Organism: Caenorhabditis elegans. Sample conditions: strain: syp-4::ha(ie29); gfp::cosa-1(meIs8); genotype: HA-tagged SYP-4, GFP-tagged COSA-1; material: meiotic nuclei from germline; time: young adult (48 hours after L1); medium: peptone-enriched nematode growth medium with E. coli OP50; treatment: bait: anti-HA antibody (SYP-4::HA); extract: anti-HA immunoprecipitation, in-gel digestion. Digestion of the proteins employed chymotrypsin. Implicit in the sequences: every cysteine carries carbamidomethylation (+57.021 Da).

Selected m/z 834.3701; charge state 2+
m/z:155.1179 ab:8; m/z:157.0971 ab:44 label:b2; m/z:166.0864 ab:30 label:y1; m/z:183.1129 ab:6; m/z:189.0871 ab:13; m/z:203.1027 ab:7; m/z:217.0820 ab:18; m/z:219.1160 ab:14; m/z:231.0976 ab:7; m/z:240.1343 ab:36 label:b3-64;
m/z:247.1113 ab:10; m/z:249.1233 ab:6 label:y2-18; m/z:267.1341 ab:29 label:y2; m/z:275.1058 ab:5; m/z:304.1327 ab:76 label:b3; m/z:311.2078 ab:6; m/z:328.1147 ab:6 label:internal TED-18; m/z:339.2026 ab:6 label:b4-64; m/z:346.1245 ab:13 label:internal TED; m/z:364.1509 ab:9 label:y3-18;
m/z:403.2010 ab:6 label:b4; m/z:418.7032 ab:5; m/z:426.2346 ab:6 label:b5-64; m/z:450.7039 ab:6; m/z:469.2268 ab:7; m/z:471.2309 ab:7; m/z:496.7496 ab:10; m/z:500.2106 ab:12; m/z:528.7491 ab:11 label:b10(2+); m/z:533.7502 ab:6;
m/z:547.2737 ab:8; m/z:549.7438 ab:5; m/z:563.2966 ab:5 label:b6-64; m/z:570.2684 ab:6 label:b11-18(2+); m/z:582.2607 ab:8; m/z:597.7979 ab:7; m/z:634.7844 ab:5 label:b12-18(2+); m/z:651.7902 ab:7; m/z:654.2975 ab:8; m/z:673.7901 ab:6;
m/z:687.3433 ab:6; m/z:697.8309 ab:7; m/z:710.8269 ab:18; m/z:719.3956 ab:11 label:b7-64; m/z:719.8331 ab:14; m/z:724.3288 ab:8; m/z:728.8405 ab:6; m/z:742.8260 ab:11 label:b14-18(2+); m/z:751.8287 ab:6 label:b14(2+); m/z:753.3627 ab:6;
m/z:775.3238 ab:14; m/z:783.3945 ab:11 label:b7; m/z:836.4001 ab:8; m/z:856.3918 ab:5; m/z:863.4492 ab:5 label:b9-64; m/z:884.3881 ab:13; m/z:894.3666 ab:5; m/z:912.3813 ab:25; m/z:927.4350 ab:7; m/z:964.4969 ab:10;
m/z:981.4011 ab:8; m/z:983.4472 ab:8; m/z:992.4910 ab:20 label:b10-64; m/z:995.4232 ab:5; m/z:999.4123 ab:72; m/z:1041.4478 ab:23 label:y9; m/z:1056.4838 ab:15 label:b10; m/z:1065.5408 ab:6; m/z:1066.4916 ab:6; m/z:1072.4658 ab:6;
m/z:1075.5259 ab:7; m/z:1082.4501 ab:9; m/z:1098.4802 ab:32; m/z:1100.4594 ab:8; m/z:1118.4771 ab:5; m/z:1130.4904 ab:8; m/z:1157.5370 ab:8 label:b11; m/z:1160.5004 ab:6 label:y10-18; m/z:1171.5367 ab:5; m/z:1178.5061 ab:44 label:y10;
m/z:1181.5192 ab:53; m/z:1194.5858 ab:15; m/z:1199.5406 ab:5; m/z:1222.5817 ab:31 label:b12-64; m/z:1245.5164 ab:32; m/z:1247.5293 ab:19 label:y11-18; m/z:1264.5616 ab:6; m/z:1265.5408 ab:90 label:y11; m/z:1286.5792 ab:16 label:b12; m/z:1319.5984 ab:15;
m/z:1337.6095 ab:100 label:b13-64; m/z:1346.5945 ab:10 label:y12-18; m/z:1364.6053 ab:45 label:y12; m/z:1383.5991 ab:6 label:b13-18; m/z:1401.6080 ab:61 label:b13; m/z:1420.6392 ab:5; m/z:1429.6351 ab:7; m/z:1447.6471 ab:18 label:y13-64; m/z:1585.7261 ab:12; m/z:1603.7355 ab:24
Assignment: GVM(ox)VSHRSGETEDTF
Est. probability: 99%
Explained intensity: 55%; Bonds covered: 11 of 14; Precursor neutral mass: 1666.726 Da